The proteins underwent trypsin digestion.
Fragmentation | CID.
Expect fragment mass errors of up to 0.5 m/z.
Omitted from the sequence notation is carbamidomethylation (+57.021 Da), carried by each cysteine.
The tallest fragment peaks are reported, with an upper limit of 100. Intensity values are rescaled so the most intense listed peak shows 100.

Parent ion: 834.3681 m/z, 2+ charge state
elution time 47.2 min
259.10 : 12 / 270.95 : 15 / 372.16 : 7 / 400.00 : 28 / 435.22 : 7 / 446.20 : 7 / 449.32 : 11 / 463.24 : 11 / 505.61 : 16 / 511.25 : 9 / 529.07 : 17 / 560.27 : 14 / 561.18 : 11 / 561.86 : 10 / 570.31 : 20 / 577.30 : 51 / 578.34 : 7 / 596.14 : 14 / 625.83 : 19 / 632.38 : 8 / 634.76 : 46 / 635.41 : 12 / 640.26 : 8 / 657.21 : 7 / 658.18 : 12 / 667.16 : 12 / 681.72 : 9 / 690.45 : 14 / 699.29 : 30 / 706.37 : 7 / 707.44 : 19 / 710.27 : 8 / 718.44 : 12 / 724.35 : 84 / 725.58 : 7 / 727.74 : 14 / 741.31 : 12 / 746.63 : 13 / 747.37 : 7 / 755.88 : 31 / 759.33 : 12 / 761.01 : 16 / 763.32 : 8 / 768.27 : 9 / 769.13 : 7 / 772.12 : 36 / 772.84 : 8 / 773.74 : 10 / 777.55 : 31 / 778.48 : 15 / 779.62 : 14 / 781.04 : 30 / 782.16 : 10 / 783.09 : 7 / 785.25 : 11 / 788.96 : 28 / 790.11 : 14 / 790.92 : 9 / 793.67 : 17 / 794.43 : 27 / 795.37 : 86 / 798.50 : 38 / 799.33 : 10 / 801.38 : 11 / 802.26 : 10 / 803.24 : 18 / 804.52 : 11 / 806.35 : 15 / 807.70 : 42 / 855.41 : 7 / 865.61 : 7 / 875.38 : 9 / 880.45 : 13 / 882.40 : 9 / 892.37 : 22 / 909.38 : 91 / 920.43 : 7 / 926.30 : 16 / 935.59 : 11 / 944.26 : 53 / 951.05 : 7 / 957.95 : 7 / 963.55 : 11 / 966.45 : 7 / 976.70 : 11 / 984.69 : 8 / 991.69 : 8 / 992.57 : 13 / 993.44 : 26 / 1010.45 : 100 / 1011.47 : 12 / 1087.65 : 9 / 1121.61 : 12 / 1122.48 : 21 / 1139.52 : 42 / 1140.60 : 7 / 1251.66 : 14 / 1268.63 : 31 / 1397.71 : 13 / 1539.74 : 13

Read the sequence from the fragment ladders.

The precursor at m/z 834.3681, charge 2+, has a neutral mass of 1666.722 Da.

y series | from C-terminus | start H2O + H+ (19.018):
y ion 463.24: +444.22 = a gap (residues unknown)
y ion 577.30: +114.06 = N
y ion 724.35: +147.05 = F
y ion 795.37: +71.02 = A
y ion 909.38: +114.01 = N
y ion 1010.45: +101.07 = T
y ion 1139.52: +129.07 = E
y ion 1268.63: +129.11 = E
y ion 1397.71: +129.08 = E
From the end of the y ladder to the whole peptide (MH+): 270.02 = tentatively N + R, order unknown

b series, read from the N-terminus, starting from a proton (1.007):
b ion 529.07: +528.06 = a gap (residues unknown)
b ion 658.18: +129.11 = E
b ion 759.33: +101.15 = T
b ion 944.26: +184.93 = tentatively A + N, or G + K/Q, order unknown

That gives <270.02>EEETNAFN<444.22>; these steps do not settle the rest.

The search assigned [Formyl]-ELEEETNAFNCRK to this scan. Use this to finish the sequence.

[Formyl]-EL weighs 270.122, for the gap of 270.02.
C[Carbamidomethyl]RK weighs 444.227, for the gap of 444.22.
Whole peptide: calculated 1666.726 Da, measured 1666.722.

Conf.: strong
Peaks accounted for: [(372.16, "a3"), (446.20, "y3-NH3"), (463.24, "y3"), (511.25, "b4-H2O"), (529.07, "b4"), (560.27, "y4-NH3"), (570.31, "y9++"), (577.30, "y4"), (578.34, "y4 M+1"), (634.76, "y10++"), (640.26, "b5-H2O"), (658.18, "b5"), (699.29, "y11++"), (706.37, "y5-H2O"), (724.35, "y5"), (741.31, "b6-H2O"), (755.88, "y12++"), (759.33, "b6"), (795.37, "y6"), (855.41, "b7-H2O"), (892.37, "y7-NH3"), (909.38, "y7"), (926.30, "b8-H2O"), (944.26, "b8"), (993.44, "y8-NH3"), (1010.45, "y8"), (1011.47, "y8 M+1"), (1122.48, "y9-NH3"), (1139.52, "y9"), (1140.60, "y9 M+1"), (1268.63, "y10"), (1397.71, "y11")]